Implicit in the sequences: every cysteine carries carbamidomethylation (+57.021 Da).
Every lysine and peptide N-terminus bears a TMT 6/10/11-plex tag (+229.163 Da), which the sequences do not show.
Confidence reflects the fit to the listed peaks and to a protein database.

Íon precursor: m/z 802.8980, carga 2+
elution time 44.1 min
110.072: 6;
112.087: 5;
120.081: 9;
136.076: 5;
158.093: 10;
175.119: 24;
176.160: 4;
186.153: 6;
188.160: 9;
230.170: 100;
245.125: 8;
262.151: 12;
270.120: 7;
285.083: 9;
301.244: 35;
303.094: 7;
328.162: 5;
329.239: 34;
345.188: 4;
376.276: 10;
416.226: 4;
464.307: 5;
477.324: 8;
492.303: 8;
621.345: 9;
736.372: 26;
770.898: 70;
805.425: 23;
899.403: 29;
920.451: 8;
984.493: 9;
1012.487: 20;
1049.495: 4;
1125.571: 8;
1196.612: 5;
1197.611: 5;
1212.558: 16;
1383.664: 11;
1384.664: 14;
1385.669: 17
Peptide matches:
* VYEDM[+31.9898]ILAM[+15.9949]SR 0.90
Modifications: dioxidation on M5 and oxidation on M9 | Mass error: +1.6 ppm | Bonds covered: 10 of 10 | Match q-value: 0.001 | Source protein: Myomesin 2 (Myom2, Q14BI5) | Location: 1219-1229 | Precursor neutral mass: 1603.781 Da
Peak annotations:
110.072: 6 n/a;
112.087: 5 R-NH3 immonium;
120.081: 9 n/a;
136.076: 5 Y immonium;
158.093: 10 y1-NH3;
175.119: 24 y1;
176.160: 4 n/a;
186.153: 6 n/a;
188.160: 9 n/a;
230.170: 100 intact tag;
245.125: 8 y2-NH3;
262.151: 12 y2;
270.120: 7 n/a;
285.083: 9 n/a;
301.244: 35 a1;
303.094: 7 n/a;
328.162: 5 n/a;
329.239: 34 b1;
345.188: 4 y6-NH3++;
376.276: 10 n/a;
416.226: 4 y4-CH4SO;
464.307: 5 a2;
477.324: 8 n/a;
492.303: 8 b2;
621.345: 9 b3;
736.372: 26 b4;
770.898: 70 prec-CH4SO++;
805.425: 23 y7-CH4SO;
899.403: 29 b5;
920.451: 8 y8-CH4SO;
984.493: 9 a6;
1012.487: 20 b6;
1049.495: 4 y9-CH4SO;
1125.571: 8 b7;
1196.612: 5 b8;
1197.611: 5 b8 iso1;
1212.558: 16 y10-CH4SO;
1383.664: 11 n/a;
1384.664: 14 n/a;
1385.669: 17 n/a

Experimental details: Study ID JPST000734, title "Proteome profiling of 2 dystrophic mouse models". organism=Mus musculus. The protein sample was treated with trypsin for digestion. Spectra were recorded on Q Exactive using HCD fragmentation.